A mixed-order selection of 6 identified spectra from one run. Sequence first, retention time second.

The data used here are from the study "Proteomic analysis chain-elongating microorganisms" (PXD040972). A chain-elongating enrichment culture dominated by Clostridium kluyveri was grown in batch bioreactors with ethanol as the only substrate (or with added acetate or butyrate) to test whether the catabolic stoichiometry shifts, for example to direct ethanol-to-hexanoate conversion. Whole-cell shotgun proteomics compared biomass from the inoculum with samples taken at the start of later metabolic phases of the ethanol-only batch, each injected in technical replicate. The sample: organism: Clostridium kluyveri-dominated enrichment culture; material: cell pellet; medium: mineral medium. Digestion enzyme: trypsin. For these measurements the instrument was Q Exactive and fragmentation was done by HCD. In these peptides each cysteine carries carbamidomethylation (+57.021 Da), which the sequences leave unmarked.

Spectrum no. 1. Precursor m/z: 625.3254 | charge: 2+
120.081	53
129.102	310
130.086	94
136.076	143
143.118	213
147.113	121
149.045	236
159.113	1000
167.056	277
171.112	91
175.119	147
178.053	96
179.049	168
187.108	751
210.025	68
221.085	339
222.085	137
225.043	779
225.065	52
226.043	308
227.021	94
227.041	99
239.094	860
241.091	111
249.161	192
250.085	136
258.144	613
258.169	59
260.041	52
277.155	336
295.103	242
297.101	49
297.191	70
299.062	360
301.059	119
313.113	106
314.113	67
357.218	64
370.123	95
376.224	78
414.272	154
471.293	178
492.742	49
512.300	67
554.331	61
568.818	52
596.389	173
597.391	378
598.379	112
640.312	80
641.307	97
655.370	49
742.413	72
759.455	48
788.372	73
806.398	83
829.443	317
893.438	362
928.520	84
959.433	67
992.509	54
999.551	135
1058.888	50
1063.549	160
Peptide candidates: {"SVAVSSTM[Oxidation]GPGIK": "99%"}
Peaks accounted for:
120.081	53 <unknown>
129.102	310 <y1-H2O>
130.086	94 <y1-NH3>
136.076	143 <unknown>
143.118	213 <unknown>
147.113	121 <y1>
149.045	236 <unknown>
159.113	1000 <a2>
167.056	277 <unknown>
171.112	91 <unknown>
175.119	147 <unknown>
178.053	96 <unknown>
179.049	168 <unknown>
187.108	751 <b2>
210.025	68 <unknown>
221.085	339 <unknown>
222.085	137 <unknown>
225.043	779 <unknown>
225.065	52 <unknown>
226.043	308 <unknown>
227.021	94 <unknown>
227.041	99 <unknown>
239.094	860 <unknown>
241.091	111 <unknown>
249.161	192 <unknown>
250.085	136 <unknown>
258.144	613 <b3>
258.169	59 <unknown>
260.041	52 <unknown>
277.155	336 <unknown>
295.103	242 <unknown>
297.101	49 <unknown>
297.191	70 <unknown>
299.062	360 <unknown>
301.059	119 <unknown>
313.113	106 <unknown>
314.113	67 <unknown>
357.218	64 <b4>
370.123	95 <unknown>
376.224	78 <unknown>
414.272	154 <y4>
471.293	178 <y5>
492.742	49 <unknown>
512.300	67 <unknown>
554.331	61 <y6-CH4SO>
568.818	52 <unknown>
596.389	173 <unknown>
597.391	378 <unknown>
598.379	112 <unknown>
640.312	80 <unknown>
641.307	97 <unknown>
655.370	49 <unknown>
742.413	72 <y8-CH4SO>
759.455	48 <unknown>
788.372	73 <unknown>
806.398	83 <y8>
829.443	317 <y9-CH4SO>
893.438	362 <y9>
928.520	84 <unknown>
959.433	67 <unknown>
992.509	54 <y10>
999.551	135 <y11-CH4SO>
1058.888	50 <unknown>
1063.549	160 <y11>
Elution time: 29.6 minutes

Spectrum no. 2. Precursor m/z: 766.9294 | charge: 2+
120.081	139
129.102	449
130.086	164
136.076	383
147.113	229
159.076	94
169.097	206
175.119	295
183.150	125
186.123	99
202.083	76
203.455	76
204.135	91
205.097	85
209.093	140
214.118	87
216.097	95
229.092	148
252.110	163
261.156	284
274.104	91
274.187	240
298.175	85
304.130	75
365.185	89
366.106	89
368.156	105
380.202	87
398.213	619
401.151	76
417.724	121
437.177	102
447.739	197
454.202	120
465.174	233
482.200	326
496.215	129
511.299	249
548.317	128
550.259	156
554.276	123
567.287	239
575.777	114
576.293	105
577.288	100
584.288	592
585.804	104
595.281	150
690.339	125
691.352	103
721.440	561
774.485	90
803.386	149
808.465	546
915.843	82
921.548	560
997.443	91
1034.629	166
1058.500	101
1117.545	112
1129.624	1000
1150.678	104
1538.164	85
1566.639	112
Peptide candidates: {"VGNNNIISPLLHNK": "99%"}
Peaks accounted for:
120.081	139 <unknown>
129.102	449 <a2>
130.086	164 <y1-NH3>
136.076	383 <unknown>
147.113	229 <y1>
159.076	94 <unknown>
169.097	206 <unknown>
175.119	295 <unknown>
183.150	125 <unknown>
186.123	99 <unknown>
202.083	76 <unknown>
203.455	76 <unknown>
204.135	91 <unknown>
205.097	85 <unknown>
209.093	140 <unknown>
214.118	87 <unknown>
216.097	95 <unknown>
229.092	148 <unknown>
252.110	163 <unknown>
261.156	284 <y2>
274.104	91 <unknown>
274.187	240 <unknown>
298.175	85 <internal ISP>
304.130	75 <unknown>
365.185	89 <unknown>
366.106	89 <unknown>
368.156	105 <b4-NH3>
380.202	87 <y3-H2O>
398.213	619 <y3>
401.151	76 <unknown>
417.724	121 <unknown>
437.177	102 <unknown>
447.739	197 <unknown>
454.202	120 <unknown>
465.174	233 <unknown>
482.200	326 <b5-NH3>
496.215	129 <unknown>
511.299	249 <y4>
548.317	128 <unknown>
550.259	156 <unknown>
554.276	123 <unknown>
567.287	239 <unknown>
575.777	114 <unknown>
576.293	105 <unknown>
577.288	100 <unknown>
584.288	592 <unknown>
585.804	104 <unknown>
595.281	150 <b6-NH3>
690.339	125 <unknown>
691.352	103 <unknown>
721.440	561 <y6>
774.485	90 <unknown>
803.386	149 <unknown>
808.465	546 <y7>
915.843	82 <unknown>
921.548	560 <y8>
997.443	91 <unknown>
1034.629	166 <y9>
1058.500	101 <unknown>
1117.545	112 <unknown>
1129.624	1000 <unknown>
1150.678	104 <unknown>
1538.164	85 <unknown>
1566.639	112 <unknown>
Elution time: 58.5 minutes

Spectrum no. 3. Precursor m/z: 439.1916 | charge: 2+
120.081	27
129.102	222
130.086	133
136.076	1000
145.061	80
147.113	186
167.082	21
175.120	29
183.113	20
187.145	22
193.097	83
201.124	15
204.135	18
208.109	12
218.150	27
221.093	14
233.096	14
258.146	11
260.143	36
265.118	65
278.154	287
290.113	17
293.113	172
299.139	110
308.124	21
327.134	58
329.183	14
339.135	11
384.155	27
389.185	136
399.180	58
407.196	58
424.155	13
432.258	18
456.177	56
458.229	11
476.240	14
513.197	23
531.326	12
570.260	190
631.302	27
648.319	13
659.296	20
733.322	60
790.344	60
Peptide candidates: {"SGYYEMK": "99%"}
Peaks accounted for:
120.081	27 <unknown>
129.102	222 <y1-H2O>
130.086	133 <y1-NH3>
136.076	1000 <immonium Y>
145.061	80 <b2>
147.113	186 <y1>
167.082	21 <unknown>
175.120	29 <unknown>
183.113	20 <unknown>
187.145	22 <unknown>
193.097	83 <internal GY-CO>
201.124	15 <unknown>
204.135	18 <unknown>
208.109	12 <unknown>
218.150	27 <unknown>
221.093	14 <internal GY>
233.096	14 <unknown>
258.146	11 <unknown>
260.143	36 <y2-H2O>
265.118	65 <internal YE-CO>
278.154	287 <y2>
290.113	17 <b3-H2O>
293.113	172 <internal YE>
299.139	110 <internal YY-CO>
308.124	21 <b3>
327.134	58 <internal YY>
329.183	14 <unknown>
339.135	11 <unknown>
384.155	27 <internal GYY>
389.185	136 <y3-H2O>
399.180	58 <unknown>
407.196	58 <y3>
424.155	13 <internal YEM>
432.258	18 <unknown>
456.177	56 <internal YYE>
458.229	11 <unknown>
476.240	14 <unknown>
513.197	23 <internal GYYE>
531.326	12 <unknown>
570.260	190 <y4>
631.302	27 <unknown>
648.319	13 <unknown>
659.296	20 <unknown>
733.322	60 <y5>
790.344	60 <y6>
Elution time: 25.0 minutes

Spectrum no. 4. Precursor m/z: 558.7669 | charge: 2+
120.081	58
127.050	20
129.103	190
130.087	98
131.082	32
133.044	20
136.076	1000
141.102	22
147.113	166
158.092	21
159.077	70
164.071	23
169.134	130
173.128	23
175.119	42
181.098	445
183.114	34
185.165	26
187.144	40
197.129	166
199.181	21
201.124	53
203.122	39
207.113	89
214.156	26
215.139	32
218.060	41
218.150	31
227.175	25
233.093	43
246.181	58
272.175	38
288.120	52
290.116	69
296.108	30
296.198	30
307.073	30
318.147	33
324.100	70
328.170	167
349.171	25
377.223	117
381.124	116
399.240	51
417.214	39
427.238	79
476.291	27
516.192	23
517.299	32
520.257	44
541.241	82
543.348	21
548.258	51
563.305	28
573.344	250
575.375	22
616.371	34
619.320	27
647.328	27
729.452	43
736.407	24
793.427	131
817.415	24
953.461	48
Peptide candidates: {"YCGYPVMVK": "99%"}
Peaks accounted for:
120.081	58 <unknown>
127.050	20 <unknown>
129.103	190 <y1-H2O>
130.087	98 <y1-NH3>
131.082	32 <unknown>
133.044	20 <immonium C(cam)>
136.076	1000 <immonium Y>
141.102	22 <unknown>
147.113	166 <y1>
158.092	21 <unknown>
159.077	70 <unknown>
164.071	23 <unknown>
169.134	130 <internal PV-CO>
173.128	23 <unknown>
175.119	42 <unknown>
181.098	445 <unknown>
183.114	34 <unknown>
185.165	26 <unknown>
187.144	40 <unknown>
197.129	166 <internal PV>
199.181	21 <unknown>
201.124	53 <unknown>
203.122	39 <unknown>
207.113	89 <unknown>
214.156	26 <unknown>
215.139	32 <unknown>
218.060	41 <internal CG>
218.150	31 <unknown>
227.175	25 <unknown>
233.093	43 <unknown>
246.181	58 <y2>
272.175	38 <unknown>
288.120	52 <unknown>
290.116	69 <unknown>
296.108	30 <a2>
296.198	30 <unknown>
307.073	30 <unknown>
318.147	33 <internal GYP>
324.100	70 <b2>
328.170	167 <internal PVM>
349.171	25 <unknown>
377.223	117 <y3>
381.124	116 <b3>
399.240	51 <unknown>
417.214	39 <internal GYPV>
427.238	79 <internal PVMV>
476.291	27 <y4>
516.192	23 <unknown>
517.299	32 <unknown>
520.257	44 <unknown>
541.241	82 <unknown>
543.348	21 <unknown>
548.258	51 <unknown>
563.305	28 <unknown>
573.344	250 <y5>
575.375	22 <unknown>
616.371	34 <unknown>
619.320	27 <unknown>
647.328	27 <unknown>
729.452	43 <unknown>
736.407	24 <y6>
793.427	131 <y7>
817.415	24 <unknown>
953.461	48 <y8>
Elution time: 53.1 minutes

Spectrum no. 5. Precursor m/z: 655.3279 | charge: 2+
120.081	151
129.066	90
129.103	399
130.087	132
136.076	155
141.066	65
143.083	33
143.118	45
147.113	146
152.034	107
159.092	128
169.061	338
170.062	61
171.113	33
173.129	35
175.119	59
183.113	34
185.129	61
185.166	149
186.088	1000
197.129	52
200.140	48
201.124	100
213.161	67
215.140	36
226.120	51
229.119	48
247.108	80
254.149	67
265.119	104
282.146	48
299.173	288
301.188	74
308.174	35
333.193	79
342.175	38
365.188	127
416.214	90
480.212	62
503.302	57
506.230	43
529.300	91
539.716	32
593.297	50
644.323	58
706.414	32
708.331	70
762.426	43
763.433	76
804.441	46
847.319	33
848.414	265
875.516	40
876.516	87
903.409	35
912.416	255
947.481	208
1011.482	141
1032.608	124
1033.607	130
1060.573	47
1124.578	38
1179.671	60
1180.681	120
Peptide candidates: {"GQIVGFDIDM[Oxidation]AK": "99%"}
Peaks accounted for:
120.081	151 <immonium F>
129.066	90 <unknown>
129.103	399 <y1-H2O>
130.087	132 <y1-NH3>
136.076	155 <unknown>
141.066	65 <unknown>
143.083	33 <unknown>
143.118	45 <unknown>
147.113	146 <y1>
152.034	107 <unknown>
159.092	128 <unknown>
169.061	338 <b2-NH3>
170.062	61 <unknown>
171.113	33 <unknown>
173.129	35 <unknown>
175.119	59 <unknown>
183.113	34 <unknown>
185.129	61 <unknown>
185.166	149 <internal IV-CO>
186.088	1000 <b2>
197.129	52 <unknown>
200.140	48 <y2-H2O>
201.124	100 <y2-NH3>
213.161	67 <internal IV>
215.140	36 <unknown>
226.120	51 <unknown>
229.119	48 <internal DI>
247.108	80 <unknown>
254.149	67 <unknown>
265.119	104 <unknown>
282.146	48 <b3-NH3>
299.173	288 <b3>
301.188	74 <y3-CH4SO>
308.174	35 <unknown>
333.193	79 <unknown>
342.175	38 <unknown>
365.188	127 <y3>
416.214	90 <y4-CH4SO>
480.212	62 <y4>
503.302	57 <unknown>
506.230	43 <unknown>
529.300	91 <y5-CH4SO>
539.716	32 <unknown>
593.297	50 <y5>
644.323	58 <y6-CH4SO>
706.414	32 <unknown>
708.331	70 <y6>
762.426	43 <unknown>
763.433	76 <unknown>
804.441	46 <unknown>
847.319	33 <unknown>
848.414	265 <y8-CH4SO>
875.516	40 <unknown>
876.516	87 <unknown>
903.409	35 <unknown>
912.416	255 <y8>
947.481	208 <y9-CH4SO>
1011.482	141 <y9>
1032.608	124 <unknown>
1033.607	130 <unknown>
1060.573	47 <y10-CH4SO>
1124.578	38 <y10>
1179.671	60 <unknown>
1180.681	120 <unknown>
Elution time: 75.0 minutes

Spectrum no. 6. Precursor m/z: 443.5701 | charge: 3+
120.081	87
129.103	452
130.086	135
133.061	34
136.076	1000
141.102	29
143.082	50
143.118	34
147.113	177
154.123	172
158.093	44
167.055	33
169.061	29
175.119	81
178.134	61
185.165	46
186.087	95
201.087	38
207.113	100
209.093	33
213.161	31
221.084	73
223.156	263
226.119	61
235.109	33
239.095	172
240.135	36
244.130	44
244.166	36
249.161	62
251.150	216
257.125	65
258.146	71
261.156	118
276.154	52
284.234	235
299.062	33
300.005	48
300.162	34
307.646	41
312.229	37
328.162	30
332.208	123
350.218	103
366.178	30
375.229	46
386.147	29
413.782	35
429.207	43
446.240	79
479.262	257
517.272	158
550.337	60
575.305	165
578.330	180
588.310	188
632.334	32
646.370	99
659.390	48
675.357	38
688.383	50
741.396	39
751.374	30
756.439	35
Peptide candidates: {"HIVEVYAANANK": "99%"}
Peaks accounted for:
120.081	87 <unknown>
129.103	452 <y1-H2O>
130.086	135 <y1-NH3>
133.061	34 <unknown>
136.076	1000 <immonium Y>
141.102	29 <unknown>
143.082	50 <internal AA>
143.118	34 <unknown>
147.113	177 <y1>
154.123	172 <unknown>
158.093	44 <internal AN-CO>
167.055	33 <unknown>
169.061	29 <unknown>
175.119	81 <unknown>
178.134	61 <unknown>
185.165	46 <internal IV-CO>
186.087	95 <internal AN>
201.087	38 <unknown>
207.113	100 <internal YA-CO>
209.093	33 <unknown>
213.161	31 <internal IV>
221.084	73 <unknown>
223.156	263 <a2>
226.119	61 <unknown>
235.109	33 <internal YA>
239.095	172 <unknown>
240.135	36 <b4^2+>
244.130	44 <y2-NH3>
244.166	36 <unknown>
249.161	62 <unknown>
251.150	216 <b2>
257.125	65 <internal AAN>
258.146	71 <unknown>
261.156	118 <y2>
276.154	52 <unknown>
284.234	235 <unknown>
299.062	33 <unknown>
300.005	48 <unknown>
300.162	34 <unknown>
307.646	41 <unknown>
312.229	37 <unknown>
328.162	30 <internal AANA>
332.208	123 <b3-H2O>
350.218	103 <b3>
366.178	30 <unknown>
375.229	46 <unknown>
386.147	29 <unknown>
413.782	35 <unknown>
429.207	43 <y4-NH3>
446.240	79 <y4>
479.262	257 <b4>
517.272	158 <y5>
550.337	60 <a5>
575.305	165 <unknown>
578.330	180 <b5>
588.310	188 <y6>
632.334	32 <unknown>
646.370	99 <unknown>
659.390	48 <unknown>
675.357	38 <unknown>
688.383	50 <unknown>
741.396	39 <b6>
751.374	30 <y7>
756.439	35 <unknown>
Elution time: 27.0 minutes